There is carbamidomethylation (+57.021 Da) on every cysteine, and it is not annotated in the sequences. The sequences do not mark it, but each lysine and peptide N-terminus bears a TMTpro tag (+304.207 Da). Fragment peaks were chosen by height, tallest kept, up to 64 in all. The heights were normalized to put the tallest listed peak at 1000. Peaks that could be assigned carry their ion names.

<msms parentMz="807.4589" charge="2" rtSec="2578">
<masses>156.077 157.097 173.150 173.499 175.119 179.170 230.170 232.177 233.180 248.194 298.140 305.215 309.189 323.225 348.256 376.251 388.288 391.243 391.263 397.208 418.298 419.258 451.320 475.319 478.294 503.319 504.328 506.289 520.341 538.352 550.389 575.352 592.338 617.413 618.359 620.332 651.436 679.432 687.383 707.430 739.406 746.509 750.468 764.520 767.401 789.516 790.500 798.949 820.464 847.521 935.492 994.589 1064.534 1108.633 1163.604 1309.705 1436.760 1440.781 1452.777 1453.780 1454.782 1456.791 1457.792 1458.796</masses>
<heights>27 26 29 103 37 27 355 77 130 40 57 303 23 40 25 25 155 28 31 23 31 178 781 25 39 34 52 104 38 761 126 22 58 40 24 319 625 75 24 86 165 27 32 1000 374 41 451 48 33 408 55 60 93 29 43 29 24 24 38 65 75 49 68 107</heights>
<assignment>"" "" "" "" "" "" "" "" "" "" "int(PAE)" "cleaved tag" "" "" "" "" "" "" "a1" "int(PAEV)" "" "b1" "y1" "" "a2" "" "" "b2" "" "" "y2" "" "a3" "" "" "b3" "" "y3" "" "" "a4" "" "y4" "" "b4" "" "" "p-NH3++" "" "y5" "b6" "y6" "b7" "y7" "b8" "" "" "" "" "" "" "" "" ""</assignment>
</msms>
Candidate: NSNFPAEVK
Match probability: 99%
Next best: n/a
Formula: C60[13C]14H118N14[15N]4O21; Theoretical neutral mass: 1612.9070 Da; Precursor mass error: -2.3 ppm; Bond coverage: 8 of 8; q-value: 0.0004; Source protein: Dedicator of cytokinesis 10 (Dock10, A0ABK0KZN9); Position in protein: 1660-1668

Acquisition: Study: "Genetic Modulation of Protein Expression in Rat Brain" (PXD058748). The analysed material came from Rattus norvegicus. Sample conditions: material: whole brain. Digest: trypsin. Fragment spectra were generated by HCD and measured on Orbitrap Fusion.